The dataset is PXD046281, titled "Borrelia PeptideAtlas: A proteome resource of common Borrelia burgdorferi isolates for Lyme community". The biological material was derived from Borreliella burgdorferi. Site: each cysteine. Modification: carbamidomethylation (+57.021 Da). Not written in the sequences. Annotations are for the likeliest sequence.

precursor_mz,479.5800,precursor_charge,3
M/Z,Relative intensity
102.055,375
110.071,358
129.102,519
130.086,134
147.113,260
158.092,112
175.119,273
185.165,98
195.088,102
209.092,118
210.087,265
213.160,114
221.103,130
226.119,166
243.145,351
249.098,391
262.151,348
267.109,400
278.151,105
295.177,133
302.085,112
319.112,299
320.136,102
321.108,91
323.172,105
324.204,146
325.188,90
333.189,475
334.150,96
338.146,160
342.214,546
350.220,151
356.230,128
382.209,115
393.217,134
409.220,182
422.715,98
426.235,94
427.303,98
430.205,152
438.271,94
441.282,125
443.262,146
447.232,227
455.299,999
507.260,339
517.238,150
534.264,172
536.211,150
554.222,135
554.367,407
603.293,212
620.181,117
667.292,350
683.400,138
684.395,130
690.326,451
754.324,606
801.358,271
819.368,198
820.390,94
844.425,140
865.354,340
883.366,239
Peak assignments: {"102.055": "immonium E", "129.102": "y_1-H2O", "130.086": "y_1-NH3", "147.113": "y_1", "226.119": "b_2-NH3", "243.145": "b_2", "324.204": "b_3-H2O", "325.188": "b_3-NH3", "334.150": "y_5++", "342.214": "b_3", "393.217": "y_3", "427.303": "a_4", "438.271": "b_4-NH3", "443.262": "y_4-CH4SO", "455.299": "b_4", "507.260": "y_4", "554.367": "b_5", "603.293": "y_5-CH4SO", "667.292": "y_5", "690.326": "y_6-CH4SO", "754.324": "y_6", "819.368": "y_7-CH4SO", "865.354": "y_7-H2O", "883.366": "y_7"}
Top candidate: NKVIVESCNM(+15.99)VK
Confidence: 99%
Formula: C59H105N17O20S2
Intensity explained: 51%